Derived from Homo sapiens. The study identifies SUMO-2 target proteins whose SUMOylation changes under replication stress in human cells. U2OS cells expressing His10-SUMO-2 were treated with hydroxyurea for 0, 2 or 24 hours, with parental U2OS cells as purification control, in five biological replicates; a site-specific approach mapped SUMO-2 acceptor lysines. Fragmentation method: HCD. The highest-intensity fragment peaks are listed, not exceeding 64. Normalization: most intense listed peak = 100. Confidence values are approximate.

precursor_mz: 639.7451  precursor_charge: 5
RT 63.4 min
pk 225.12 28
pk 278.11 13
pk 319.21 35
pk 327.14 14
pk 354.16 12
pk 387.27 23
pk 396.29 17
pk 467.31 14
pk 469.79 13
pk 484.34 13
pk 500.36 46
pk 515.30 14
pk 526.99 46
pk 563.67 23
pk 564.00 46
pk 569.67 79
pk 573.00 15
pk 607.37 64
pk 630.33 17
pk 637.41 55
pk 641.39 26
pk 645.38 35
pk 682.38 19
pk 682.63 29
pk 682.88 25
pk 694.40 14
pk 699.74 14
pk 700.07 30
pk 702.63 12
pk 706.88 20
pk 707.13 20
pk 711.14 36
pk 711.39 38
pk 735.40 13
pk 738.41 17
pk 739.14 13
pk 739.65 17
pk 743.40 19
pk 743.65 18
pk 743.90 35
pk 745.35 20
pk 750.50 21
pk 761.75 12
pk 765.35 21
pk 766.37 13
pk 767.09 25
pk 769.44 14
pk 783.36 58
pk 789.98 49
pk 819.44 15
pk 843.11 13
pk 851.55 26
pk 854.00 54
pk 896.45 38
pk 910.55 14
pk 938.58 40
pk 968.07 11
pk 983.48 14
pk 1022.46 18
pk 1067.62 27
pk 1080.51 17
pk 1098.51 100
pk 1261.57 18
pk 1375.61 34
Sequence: (pyro)-QLEDGRTLSDYNIQKESTLHLVLRLRGG (confidence 90%)
Precursor mass error: +1.5 ppm | Measured neutral mass: 3193.689 Da
Peak labels: {"y14(2+)": 789.98, "y14(3+)": 526.99, "y15(2+)": 854.00, "y15(3+)": 569.67, "y16(2+)": 910.55, "y16(3+)": 607.37, "y17(3+)": 645.38, "y18(3+)": 699.74, "y20(3+)": 767.09, "b2": 225.12, "b3": 354.16, "b7": 783.36, "b8": 896.45, "b9": 983.48, "b10": 1098.51, "b11": 1261.57, "b12": 1375.61, "b7-H2O": 765.35, "int(YN)": 278.11, "y18(3+) isotope": 700.07}